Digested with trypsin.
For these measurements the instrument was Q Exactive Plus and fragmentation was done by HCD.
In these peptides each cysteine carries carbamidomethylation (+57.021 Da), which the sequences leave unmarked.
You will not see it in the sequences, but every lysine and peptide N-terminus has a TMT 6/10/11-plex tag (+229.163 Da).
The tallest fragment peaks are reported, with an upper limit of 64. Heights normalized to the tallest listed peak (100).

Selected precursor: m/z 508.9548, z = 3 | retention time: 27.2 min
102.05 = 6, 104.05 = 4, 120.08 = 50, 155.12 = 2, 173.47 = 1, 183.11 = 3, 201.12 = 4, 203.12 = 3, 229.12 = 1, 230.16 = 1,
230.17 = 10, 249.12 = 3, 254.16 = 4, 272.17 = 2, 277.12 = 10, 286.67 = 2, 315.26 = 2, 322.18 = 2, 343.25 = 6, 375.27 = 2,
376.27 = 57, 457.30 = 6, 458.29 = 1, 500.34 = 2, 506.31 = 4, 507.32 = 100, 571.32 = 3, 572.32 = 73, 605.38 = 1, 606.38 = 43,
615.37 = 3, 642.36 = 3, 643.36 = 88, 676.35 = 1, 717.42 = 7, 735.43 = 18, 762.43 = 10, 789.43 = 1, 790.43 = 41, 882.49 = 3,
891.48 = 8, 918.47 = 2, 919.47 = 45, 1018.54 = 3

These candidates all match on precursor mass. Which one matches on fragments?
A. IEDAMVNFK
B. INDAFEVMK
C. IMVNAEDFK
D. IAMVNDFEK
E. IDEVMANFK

Candidate B, INDAFEVMK. Matching b and y ions: 2 for A, 13 for B, 2 for C, 2 for D and 2 for E.

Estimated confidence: 99%
Fragment ions: [(102.05, "imm. E"), (104.05, "imm. M"), (120.08, "imm. F"), (201.12, "internal EV-CO"), (229.12, "internal EV"), (230.17, "intact tag"), (249.12, "internal FE-CO"), (254.16, "y2++"), (277.12, "internal FE"), (315.26, "a1+"), (343.25, "b1+"), (376.27, "y1+"), (457.30, "b2+"), (507.32, "y2+"), (572.32, "b3+"), (606.38, "y3+"), (615.37, "a4+"), (643.36, "b4+"), (717.42, "y4-H2O+"), (735.43, "y4+"), (762.43, "a5+"), (790.43, "b5+"), (882.49, "y5+"), (891.48, "a6+"), (919.47, "b6+"), (1018.54, "b7+")]